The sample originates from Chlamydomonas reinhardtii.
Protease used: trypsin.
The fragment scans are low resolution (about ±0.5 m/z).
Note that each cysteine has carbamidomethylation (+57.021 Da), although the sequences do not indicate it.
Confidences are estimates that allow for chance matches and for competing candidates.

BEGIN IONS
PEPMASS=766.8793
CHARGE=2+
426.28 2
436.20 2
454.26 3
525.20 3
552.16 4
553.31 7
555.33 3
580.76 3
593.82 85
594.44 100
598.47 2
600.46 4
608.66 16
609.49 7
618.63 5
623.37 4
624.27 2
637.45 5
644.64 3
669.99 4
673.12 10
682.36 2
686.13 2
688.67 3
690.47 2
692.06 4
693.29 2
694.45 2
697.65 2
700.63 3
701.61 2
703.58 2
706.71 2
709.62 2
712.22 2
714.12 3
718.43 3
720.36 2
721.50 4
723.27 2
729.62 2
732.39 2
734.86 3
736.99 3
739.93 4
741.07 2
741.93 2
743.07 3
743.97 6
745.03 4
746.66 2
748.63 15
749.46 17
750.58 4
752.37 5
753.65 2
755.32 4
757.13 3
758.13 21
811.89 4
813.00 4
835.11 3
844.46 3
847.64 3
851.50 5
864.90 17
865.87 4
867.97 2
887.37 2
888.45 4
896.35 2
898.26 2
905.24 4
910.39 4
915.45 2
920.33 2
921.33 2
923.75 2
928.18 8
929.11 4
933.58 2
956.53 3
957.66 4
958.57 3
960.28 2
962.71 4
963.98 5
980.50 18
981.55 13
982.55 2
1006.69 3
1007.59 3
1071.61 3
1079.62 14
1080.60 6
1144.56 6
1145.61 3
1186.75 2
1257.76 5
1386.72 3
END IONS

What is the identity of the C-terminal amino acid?
K (lysine).

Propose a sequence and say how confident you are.
STAGHVEVEAYLEK (very high, 99%)

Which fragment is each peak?
y5 (623.37), y6 (752.37), y7 (851.50), y8 (980.50), y9 (1079.62), y10(2+) (608.66), y12(2+) (673.12), b5 (454.26), b6 (553.31), b7 (682.36), b9 (910.39), b11 (1144.56), b13 (1386.72), b5-H2O (436.20), precursor-H2O(2+) (758.13), y5+i (624.27), y9+i (1080.60), b11+i (1145.61)

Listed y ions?
y5, y6, y7, y8, y9, y10 and y12.

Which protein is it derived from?
NAD-dependent epimerase/dehydratase domain-containing protein (CHLRE_10g440050v5, A8IIK4), residues 161 to 174 (not unique: other genes encoding it, 1).

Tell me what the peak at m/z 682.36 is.
That peak, m/z 682.36, is b7: the first 7 residues (STAGHVE), charge 1+.

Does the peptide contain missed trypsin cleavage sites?
No missed sites.